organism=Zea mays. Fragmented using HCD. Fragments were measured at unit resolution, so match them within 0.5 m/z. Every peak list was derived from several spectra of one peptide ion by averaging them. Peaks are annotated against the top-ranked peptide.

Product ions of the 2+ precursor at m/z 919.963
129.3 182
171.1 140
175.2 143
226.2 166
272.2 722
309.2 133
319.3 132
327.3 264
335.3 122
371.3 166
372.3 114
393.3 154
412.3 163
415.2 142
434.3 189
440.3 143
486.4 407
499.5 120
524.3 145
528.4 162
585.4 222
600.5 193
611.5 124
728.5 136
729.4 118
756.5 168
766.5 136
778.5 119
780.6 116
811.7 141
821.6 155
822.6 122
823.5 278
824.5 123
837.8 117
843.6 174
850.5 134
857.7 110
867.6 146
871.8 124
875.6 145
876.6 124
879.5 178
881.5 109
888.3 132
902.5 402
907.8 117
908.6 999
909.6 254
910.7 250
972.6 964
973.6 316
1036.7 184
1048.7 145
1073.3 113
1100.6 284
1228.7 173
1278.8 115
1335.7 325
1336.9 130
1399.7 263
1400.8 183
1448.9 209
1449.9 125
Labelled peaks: 175.2: y1+; 272.2: y2+; 371.3: y3+; 499.5: y4+; 600.5: y5+; 728.5: y6+; 875.6: y7+; 972.6: y8+; 1100.6: y9+; 1228.7: y10+; 1399.7: y12+; 327.3: b3+; 440.3: b4+; 611.5: b6+; 867.6: b8+; 309.2: b3-H2O+; 850.5: b8-NH3+; 171.1: a2+; 412.3: a4+; 973.6: y8+ 13C; 1400.8: y12+ 13C
Peptide matches:
* TPQLGNQQPM[Oxidation]QTQVPR	99%
Modified residues: oxidation on M10 | Share of listed intensity explained: 39% | Bond coverage: 12 of 15 | Order taken from the database: T1-Q3, G5-N6